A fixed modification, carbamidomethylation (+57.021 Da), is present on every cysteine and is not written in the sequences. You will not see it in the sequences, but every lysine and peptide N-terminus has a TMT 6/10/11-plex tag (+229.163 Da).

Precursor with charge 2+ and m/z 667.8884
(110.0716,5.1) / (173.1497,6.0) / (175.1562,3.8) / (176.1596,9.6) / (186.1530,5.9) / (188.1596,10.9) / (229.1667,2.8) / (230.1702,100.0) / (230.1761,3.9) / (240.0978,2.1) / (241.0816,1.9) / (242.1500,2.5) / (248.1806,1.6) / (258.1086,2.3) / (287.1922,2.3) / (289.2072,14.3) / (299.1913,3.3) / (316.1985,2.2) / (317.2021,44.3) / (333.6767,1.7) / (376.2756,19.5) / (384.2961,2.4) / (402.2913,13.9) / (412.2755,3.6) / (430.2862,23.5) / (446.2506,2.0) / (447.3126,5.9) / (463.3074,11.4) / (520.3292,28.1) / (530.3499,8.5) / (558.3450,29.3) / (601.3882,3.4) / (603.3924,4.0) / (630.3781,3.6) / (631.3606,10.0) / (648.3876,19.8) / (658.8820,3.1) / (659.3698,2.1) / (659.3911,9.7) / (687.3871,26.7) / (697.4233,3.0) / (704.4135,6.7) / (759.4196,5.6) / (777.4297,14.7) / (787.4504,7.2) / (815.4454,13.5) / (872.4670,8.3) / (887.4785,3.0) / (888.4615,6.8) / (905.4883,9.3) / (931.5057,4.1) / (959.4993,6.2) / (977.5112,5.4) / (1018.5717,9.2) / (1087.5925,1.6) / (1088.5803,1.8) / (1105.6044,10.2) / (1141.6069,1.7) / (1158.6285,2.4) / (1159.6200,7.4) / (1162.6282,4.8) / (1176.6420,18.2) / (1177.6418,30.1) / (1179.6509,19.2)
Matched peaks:
mz,ion
230.1702,whole tag
240.0978,internal-QE-H2O
242.1500,internal-LQ
258.1086,internal-QE
289.2072,a1
317.2021,b1
376.2756,y1
402.2913,a2
412.2755,b2-H2O
430.2862,b2
463.3074,y2
520.3292,y3
530.3499,a3
558.3450,b3
630.3781,y4-H2O
631.3606,y4-NH3
648.3876,y4
658.8820,parent-H2O++
659.3698,parent-NH3++
659.3911,a4
687.3871,b4
759.4196,y5-H2O
777.4297,y5
787.4504,a5
815.4454,b5
872.4670,b6
887.4785,y6-H2O
888.4615,y6-NH3
905.4883,y6
931.5057,a7
959.4993,b7
1018.5717,y7
Candidates: {"SLQEQGSK": 0.99}
Intensity explained: 71%
Bond coverage: 7 of 7
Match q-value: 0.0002
Protein's organism: Homo sapiens
Neutral mass: 1333.762 Da

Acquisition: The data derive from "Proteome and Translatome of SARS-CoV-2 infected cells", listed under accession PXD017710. organism=Homo sapiens. Experimental condition: run type: fraction series; material: cells; fraction: 3. The digestion used trypsin. Instrument and fragmentation method: Q Exactive HF, HCD.